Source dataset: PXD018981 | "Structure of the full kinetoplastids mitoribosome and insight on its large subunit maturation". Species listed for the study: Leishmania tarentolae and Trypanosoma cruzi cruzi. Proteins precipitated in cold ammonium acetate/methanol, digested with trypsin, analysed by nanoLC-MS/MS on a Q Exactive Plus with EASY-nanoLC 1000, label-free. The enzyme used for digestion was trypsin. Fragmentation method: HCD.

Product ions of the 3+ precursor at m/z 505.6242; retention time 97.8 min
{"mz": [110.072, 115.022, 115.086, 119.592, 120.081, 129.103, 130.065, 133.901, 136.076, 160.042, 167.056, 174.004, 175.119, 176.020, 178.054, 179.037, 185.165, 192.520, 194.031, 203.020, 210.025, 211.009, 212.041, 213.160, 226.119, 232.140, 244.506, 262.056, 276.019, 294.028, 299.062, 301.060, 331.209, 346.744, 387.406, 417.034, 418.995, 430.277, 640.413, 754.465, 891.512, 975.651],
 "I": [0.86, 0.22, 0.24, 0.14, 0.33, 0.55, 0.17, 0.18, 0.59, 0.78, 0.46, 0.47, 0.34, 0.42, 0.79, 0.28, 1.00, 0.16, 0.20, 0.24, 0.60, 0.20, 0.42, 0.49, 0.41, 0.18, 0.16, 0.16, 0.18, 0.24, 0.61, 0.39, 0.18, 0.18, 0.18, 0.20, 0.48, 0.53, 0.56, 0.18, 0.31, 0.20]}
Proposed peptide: IVPQWHNPIVVGR
Estimated confidence: 0.99
Chemical formula: C71H111N21O16; Theoretical neutral mass: 1513.8518 Da; Precursor mass error: -0.7 ppm; Share of listed intensity explained: 30%; Backbone bonds with an ion: 8 of 12; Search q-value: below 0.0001; From protein: Isocitrate dehydrogenase [NADP] (LtaPh_1002800, A0A640KBE6); Residues: 146-158; Organism: Leishmania tarentolae; Stretches of unproven order: I1-V2, P3-W5, P8-I9
Fragment ions: {"imm. H": 110.07, "y1+": 175.12, "a2+": 185.17, "b2+": 213.16, "y2+": 232.14, "y3+": 331.21, "y4+": 430.28, "y6+": 640.41, "y7+": 754.47, "y8+": 891.51}